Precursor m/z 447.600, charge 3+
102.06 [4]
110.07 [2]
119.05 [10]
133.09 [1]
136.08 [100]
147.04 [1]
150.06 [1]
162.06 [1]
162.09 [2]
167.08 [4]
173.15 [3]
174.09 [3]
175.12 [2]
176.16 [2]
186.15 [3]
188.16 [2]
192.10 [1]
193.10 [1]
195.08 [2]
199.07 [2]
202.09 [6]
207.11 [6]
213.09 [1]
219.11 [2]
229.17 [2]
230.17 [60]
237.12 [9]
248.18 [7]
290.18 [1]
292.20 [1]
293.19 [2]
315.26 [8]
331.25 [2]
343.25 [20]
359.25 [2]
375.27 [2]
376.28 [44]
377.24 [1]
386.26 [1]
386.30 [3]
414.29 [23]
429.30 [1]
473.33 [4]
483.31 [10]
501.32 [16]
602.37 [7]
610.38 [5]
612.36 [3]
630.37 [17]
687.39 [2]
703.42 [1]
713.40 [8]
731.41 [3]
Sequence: (tmt)-LASETYAK(tmt) [confident]
PTMs: a TMT 6/10/11-plex tag on the N-terminus and a TMT 6/10/11-plex tag on K8
Chemical formula: C55[13C]8H103N11[15N]2O18
Explained intensity: 79%
Bonds covered: 6 of 7
Protein: Glyceraldehyde 3-phosphate dehydrogenase NAD(P) binding domain-containing protein (EMIHUDRAFT_421124, R1F431)
Organism: Emiliania huxleyi
Order not fixed by the main ion series: Y6-A7
Peaks accounted for: [(376.28, "y1"), (610.38, "y3"), (343.25, "b1"), (414.29, "b2"), (501.32, "b3"), (630.37, "b4"), (731.41, "b5"), (359.25, "y1-17"), (429.30, "y2-18"), (483.31, "b3-18"), (612.36, "b4-18"), (713.40, "b5-18"), (315.26, "a1"), (386.30, "a2"), (473.33, "a3"), (602.37, "a4"), (703.42, "a5"), (102.06, "imm. E"), (136.08, "imm. Y"), (230.17, "cleaved tag")]

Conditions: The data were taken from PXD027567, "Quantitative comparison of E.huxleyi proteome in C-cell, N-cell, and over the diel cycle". The sample originates from Emiliania huxleyi. Peptides were produced with trypsin as the protease. The peptide ions were fragmented by HCD; the mass spectrometer was Q Exactive HF.